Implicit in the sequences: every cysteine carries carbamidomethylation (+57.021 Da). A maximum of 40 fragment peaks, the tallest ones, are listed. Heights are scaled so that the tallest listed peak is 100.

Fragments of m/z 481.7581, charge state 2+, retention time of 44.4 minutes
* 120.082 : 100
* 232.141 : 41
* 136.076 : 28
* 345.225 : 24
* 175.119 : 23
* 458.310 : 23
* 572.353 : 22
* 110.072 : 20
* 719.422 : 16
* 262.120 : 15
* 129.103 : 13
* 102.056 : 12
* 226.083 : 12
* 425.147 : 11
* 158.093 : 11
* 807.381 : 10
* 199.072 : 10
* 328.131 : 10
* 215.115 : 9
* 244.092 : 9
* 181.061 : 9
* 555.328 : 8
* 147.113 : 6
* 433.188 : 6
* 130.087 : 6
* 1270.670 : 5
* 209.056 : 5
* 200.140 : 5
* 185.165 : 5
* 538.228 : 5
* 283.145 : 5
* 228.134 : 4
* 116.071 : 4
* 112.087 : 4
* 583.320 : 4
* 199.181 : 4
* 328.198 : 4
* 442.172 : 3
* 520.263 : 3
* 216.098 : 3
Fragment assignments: 102.056 (a1+) | 112.087 (immonium R-NH3) | 120.082 (immonium F) | 158.093 (y1-NH3+) | 175.119 (y1+) | 200.140 (int NL-CO) | 215.115 (y2-NH3+) | 216.098 (a2+) | 226.083 (b2-H2O+) | 228.134 (int NL) | 232.141 (y2+) | 244.092 (b2+) | 262.120 (int NF) | 328.198 (y3-NH3+) | 345.225 (y3+) | 458.310 (y4+) | 555.328 (y5-NH3+) | 572.353 (y5+) | 719.422 (y6+)
Suggested sequence: ENFNLIGR (0.99)
Calculated mass: 961.4981 Da; Error: +3.7 ppm; Bonds covered: 6 of 7

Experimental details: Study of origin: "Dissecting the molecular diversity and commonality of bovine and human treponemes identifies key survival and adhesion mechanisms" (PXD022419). Conditions of this sample: material: cell pellet. The digestion used trypsin. Measured on Q Exactive.